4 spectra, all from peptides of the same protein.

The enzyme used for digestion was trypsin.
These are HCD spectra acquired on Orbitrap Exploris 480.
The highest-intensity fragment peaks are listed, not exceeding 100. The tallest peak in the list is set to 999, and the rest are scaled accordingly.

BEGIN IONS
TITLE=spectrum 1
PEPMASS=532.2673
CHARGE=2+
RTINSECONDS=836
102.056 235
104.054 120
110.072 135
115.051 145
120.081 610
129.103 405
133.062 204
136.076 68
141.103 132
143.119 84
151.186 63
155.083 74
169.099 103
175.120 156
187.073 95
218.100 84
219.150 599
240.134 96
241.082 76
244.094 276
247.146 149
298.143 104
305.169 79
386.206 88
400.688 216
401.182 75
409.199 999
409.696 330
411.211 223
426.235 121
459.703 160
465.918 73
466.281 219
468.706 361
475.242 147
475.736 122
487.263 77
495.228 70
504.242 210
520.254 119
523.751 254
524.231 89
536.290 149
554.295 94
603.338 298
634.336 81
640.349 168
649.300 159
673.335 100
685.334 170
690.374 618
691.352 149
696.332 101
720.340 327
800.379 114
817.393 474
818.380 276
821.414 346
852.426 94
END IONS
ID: FVPAEKQMN 98%
Peak assignments: imm(E) (102.056) | imm(M) (104.054) | y1-H2O (115.051) | imm(F) (120.081) | y1 (133.062) | a2 (219.150) | b2 (247.146) | internal PAE (298.143) | internal EKQ (386.206) | y7-NH3 2+ (400.688) | y7 2+ (409.199) | internal PAEK (426.235) | y4 (520.254) | precursor-NH3 2+ (523.751) | internal PAEKQ (554.295) | y5 (649.300) | internal PAEKQM (685.334) | y6 (720.340) | y7 (817.393)

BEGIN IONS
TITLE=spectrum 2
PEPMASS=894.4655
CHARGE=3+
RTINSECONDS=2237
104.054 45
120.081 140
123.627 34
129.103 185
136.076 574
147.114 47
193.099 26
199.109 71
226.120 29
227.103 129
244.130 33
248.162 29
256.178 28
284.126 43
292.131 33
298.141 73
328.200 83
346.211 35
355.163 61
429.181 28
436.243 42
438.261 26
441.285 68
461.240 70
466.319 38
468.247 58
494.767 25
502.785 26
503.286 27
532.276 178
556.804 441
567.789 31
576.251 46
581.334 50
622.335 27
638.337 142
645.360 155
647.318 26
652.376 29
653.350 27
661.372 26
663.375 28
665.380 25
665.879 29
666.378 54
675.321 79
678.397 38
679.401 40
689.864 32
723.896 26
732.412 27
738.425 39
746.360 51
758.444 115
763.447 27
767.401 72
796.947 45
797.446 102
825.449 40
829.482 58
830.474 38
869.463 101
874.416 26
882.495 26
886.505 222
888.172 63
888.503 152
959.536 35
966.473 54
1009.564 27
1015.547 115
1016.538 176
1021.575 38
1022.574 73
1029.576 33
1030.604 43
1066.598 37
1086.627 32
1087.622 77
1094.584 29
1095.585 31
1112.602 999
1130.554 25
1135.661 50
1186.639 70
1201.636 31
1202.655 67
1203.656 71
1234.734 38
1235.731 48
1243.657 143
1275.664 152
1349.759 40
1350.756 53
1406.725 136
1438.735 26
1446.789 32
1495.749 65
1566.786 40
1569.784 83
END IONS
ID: LKGAAPEAMFVAGYYPEGALIADQAK 99%
Peak assignments: imm(M) (104.054) | imm(F) (120.081) | y1-H2O (129.103) | imm(Y) (136.076) | y1 (147.114) | internal PE-CO (199.109) | internal PE (227.103) | internal PEG (284.126) | internal AGY (292.131) | internal APE (298.141) | y3-H2O (328.200) | y3 (346.211) | internal PEGA (355.163) | internal PEAM (429.181) | b5 (441.285) | y4 (461.240) | internal PEGAL (468.247) | y5 (532.276) | y11 2+ (556.804) | internal PEAMF (576.251) | internal PEGALI (581.334) | b13 2+ (622.335) | y12 2+ (638.337) | y6 (645.360) | internal PEAMFV (675.321) | b8 (738.425) | y7 (758.444) | y8 (829.482) | b9 (869.463) | y9 (886.505) | y10 (1015.547) | b10 (1016.538) | y11-H2O (1094.584) | y11-H2O M+1 (1095.585) | y11 (1112.602) | b12 (1186.639) | b13 (1243.657) | y12 (1275.664) | b14 (1406.725) | y13 (1438.735) | y14 (1495.749) | y15 (1566.786) | b15 (1569.784)

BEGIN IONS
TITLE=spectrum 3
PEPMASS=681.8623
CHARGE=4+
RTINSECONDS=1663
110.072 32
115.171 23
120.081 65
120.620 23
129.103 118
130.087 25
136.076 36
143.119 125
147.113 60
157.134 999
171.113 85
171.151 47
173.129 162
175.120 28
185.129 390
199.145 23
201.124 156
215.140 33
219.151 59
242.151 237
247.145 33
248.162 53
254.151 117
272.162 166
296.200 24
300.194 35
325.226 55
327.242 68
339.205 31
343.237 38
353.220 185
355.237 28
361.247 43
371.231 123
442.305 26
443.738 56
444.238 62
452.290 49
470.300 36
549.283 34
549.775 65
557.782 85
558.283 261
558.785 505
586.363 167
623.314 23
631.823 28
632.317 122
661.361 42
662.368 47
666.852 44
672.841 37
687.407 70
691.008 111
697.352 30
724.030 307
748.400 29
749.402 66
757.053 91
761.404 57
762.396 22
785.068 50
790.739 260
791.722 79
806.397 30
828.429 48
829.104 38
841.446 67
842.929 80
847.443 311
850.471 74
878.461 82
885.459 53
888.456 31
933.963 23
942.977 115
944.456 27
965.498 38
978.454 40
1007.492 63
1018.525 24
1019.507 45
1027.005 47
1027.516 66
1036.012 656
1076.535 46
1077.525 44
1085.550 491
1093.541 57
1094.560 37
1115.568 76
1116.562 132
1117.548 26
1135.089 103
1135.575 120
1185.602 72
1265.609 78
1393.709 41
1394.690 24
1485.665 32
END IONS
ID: ALGLTVVGEEAYKKGDQDYTPQLTK 99%
Peak assignments: y1-H2O (129.103) | y1-NH3 (130.087) | imm(Y) (136.076) | internal LG-CO (143.119) | y1 (147.113) | a2 (157.134) | internal LG (171.113) | internal VV-CO (171.151) | internal TV-CO (173.129) | b2 (185.129) | internal VV (199.145) | internal TV (201.124) | internal LT (215.140) | b3 (242.151) | y2 (248.162) | internal GLT-H2O (254.151) | internal GLT (272.162) | internal TVV (300.194) | a4 (327.242) | internal PQL (339.205) | y3-H2O (343.237) | b4 (355.237) | y3 (361.247) | internal GLTV (371.231) | y5 (586.363) | y6 (687.407) | y18 3+ (691.008) | y12 2+ (697.352) | y19 3+ (724.030) | y20 3+ (757.053) | y13 2+ (761.404) | y21 3+ (790.739) | y22 3+ (828.429) | y14 2+ (842.929) | y23 3+ (847.443) | y7 (850.471) | y15 2+ (878.461) | y16-H2O 2+ (933.963) | y16 2+ (942.977) | y8 (965.498) | y17 2+ (1007.492) | b19 2+ (1019.507) | y18-H2O 2+ (1027.005) | y18 2+ (1036.012) | y9-NH3 (1076.535) | y19 2+ (1085.550) | y20 2+ (1135.089) | y21 2+ (1185.602) | y11 (1265.609) | y12 (1393.709)

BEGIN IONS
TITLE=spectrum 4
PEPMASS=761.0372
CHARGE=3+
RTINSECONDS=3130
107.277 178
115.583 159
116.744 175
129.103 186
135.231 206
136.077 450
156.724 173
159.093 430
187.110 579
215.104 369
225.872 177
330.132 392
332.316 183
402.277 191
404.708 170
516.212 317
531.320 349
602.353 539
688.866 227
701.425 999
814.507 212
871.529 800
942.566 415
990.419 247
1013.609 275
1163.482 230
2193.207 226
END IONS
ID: DVDWMSANAYDAAGIVAEAIAK 99%
Peak assignments: y1-H2O (129.103) | imm(Y) (136.077) | imm(W) (159.093) | a2 (187.110) | b2 (215.104) | b3 (330.132) | y4 (402.277) | b4 (516.212) | y5 (531.320) | y6 (602.353) | y7 (701.425) | y8 (814.507) | y9 (871.529) | y10 (942.566) | y11 (1013.609)

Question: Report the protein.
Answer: Branched chain amino acid ABC transporter substrate-binding protein (C3Y92_10800, A0A4P6HKD2, Solidesulfovibrio carbinolicus).

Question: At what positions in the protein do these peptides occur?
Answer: ALGLTVVGEEAYKKGDQDYTPQLTK (199-223), LKGAAPEAMFVAGYYPEGALIADQAK (224-249), DVDWMSANAYDAAGIVAEAIAK (308-329), FVPAEKQMN (380-388).

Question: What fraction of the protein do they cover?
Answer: The coverage comes to 82 of 388 residues, or 21%.